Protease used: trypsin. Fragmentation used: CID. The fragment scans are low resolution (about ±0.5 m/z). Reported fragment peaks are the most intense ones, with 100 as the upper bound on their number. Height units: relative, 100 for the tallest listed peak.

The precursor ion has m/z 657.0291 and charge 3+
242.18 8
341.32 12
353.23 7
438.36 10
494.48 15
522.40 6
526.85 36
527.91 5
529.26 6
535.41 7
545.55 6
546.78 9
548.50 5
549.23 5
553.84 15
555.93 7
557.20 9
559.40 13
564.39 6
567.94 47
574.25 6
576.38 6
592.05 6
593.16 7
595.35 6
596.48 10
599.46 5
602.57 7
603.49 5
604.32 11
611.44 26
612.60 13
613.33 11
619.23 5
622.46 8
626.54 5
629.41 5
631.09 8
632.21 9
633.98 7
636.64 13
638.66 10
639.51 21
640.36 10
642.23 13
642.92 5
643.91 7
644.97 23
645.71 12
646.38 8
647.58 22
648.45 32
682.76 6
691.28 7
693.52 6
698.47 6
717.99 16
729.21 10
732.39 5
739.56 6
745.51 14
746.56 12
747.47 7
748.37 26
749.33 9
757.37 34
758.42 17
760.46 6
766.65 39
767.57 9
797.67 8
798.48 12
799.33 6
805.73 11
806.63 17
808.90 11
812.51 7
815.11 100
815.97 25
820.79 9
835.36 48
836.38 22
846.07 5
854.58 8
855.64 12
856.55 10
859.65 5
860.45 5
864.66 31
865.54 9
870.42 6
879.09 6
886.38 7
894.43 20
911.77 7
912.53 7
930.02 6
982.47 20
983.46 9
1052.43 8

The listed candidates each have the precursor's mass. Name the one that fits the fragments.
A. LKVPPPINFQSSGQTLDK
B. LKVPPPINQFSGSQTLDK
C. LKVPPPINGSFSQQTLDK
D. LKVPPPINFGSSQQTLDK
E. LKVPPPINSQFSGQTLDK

B, namely LKVPPPINQFSGSQTLDK.

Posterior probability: 99%
Fragment matches:
604.32,y5
691.28,y6
748.37,y7
835.36,y8
982.47,y9
555.93,y10++
717.99,y13++
766.65,y14++
815.11,y15++
864.66,y16++
242.18,b2
341.32,b3
438.36,b4
535.41,b5
632.21,b6
745.51,b7
859.65,b8
494.48,b9++
567.94,b10++
611.44,b11++
854.58,b16++
757.37,y14-H2O++
749.33,y7 13C
836.38,y8 13C
983.46,y9 13C